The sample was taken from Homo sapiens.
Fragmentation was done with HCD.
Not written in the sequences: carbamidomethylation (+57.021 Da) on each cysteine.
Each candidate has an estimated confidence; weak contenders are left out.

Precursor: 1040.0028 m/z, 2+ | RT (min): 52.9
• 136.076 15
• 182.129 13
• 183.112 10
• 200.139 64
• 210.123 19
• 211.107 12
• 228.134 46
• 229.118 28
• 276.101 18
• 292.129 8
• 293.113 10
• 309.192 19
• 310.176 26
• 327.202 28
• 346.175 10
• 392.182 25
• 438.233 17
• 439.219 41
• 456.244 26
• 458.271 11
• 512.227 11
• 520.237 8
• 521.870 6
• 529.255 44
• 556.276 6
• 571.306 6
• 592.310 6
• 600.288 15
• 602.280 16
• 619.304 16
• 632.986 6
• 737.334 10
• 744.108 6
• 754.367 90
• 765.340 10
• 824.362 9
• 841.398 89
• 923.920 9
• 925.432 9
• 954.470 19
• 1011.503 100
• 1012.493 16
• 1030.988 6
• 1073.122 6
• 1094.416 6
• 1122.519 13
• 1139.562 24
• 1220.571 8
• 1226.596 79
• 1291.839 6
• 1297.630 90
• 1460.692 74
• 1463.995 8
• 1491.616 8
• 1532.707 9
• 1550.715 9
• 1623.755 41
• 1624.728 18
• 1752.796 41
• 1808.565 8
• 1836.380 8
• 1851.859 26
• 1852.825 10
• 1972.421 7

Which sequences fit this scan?
QVVEYYASQGISPGAPRPC
How sure: high, 99%

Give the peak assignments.
276.101 y2 | 529.255 y4 | 600.288 y5 | 754.367 y7 | 841.398 y8 | 1011.503 y10 | 1139.562 y11 | 1226.596 y12 | 1297.630 y13 | 1460.692 y14 | 1623.755 y15 | 1752.796 y16 | 1851.859 y17 | 228.134 b2 | 327.202 b3 | 456.244 b4 | 619.304 b5 | 512.227 y4-17 | 737.334 y7-17 | 210.123 b2-18 | 211.107 b2-17 | 309.192 b3-18 | 310.176 b3-17 | 438.233 b4-18 | 439.219 b4-17 | 602.280 b5-17 | 765.340 b6-17 | 200.139 a2 | 1030.988 p-18(2+) | 229.118 internal-VE | 293.113 internal-EY | 392.182 internal-VEY | 136.076 Y immonium